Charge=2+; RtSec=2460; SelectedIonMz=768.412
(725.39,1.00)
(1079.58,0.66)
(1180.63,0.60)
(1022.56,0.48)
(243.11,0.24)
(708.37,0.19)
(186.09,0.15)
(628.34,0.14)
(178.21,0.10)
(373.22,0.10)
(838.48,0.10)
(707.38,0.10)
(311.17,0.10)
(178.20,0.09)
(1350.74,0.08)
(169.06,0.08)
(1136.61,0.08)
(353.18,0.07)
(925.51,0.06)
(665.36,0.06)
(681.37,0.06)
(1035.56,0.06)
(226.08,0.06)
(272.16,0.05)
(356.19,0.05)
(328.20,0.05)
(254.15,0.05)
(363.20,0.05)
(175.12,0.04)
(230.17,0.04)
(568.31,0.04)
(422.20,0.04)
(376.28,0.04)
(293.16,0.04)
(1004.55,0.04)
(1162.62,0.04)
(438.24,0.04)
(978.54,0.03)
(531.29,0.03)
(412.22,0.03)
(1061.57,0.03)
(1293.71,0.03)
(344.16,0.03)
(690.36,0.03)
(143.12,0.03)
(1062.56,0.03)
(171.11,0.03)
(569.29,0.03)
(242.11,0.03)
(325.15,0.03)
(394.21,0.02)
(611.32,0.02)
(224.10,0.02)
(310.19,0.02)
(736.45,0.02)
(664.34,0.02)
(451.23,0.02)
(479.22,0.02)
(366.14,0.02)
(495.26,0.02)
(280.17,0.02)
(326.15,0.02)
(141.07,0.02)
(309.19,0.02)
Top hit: GQGLTGPSLPPGTPTR
Probability correct: 99%
Not ruled out: none in contention
Chemical formula: C66H110N20O22
Explained intensity: 79%
Bonds covered: 13 of 15
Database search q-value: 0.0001
From protein: Peroxisomal bifunctional enzyme (Ehhadh, Q9DBM2)
Position in protein: 531-546
Measured neutral mass: 1534.809 Da
Identified fragments: {"725.39": "y7", "1079.58": "y11", "1180.63": "y12", "1022.56": "y10", "243.11": "b3", "708.37": "y7-NH3", "186.09": "b2", "628.34": "y6", "373.22": "y3", "838.48": "y8", "707.38": "y7-H2O", "1350.74": "y14", "169.06": "b2-NH3", "353.18": "PPGT internal", "925.51": "y9", "226.08": "b3-NH3", "272.16": "GLT internal", "356.19": "b4", "328.20": "a4", "254.15": "GLT-H2O internal", "175.12": "y1", "1004.55": "y10-H2O", "1162.62": "y12-H2O", "531.29": "y5", "1061.57": "y11-H2O", "1293.71": "y13", "143.12": "GL-CO internal", "1062.56": "b12", "171.11": "GL internal", "242.11": "GPS internal", "611.32": "b7", "224.10": "GPS-H2O internal"}

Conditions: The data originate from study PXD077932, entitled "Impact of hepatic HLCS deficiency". Species of origin: Mus musculus. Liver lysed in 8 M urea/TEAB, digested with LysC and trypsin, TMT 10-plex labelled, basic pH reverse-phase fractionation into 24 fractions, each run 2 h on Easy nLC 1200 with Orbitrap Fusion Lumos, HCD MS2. Experimental condition: run type: fraction series; material: liver; genotype: Hlcs floxed; time: 24 h fasted; tmt mix: eGFP-injected control and iCre-injected Hlcs liver knockout; fraction: 4. Enzyme used for proteolysis: trypsin. MS instrument: Orbitrap Fusion Lumos | fragmentation: HCD.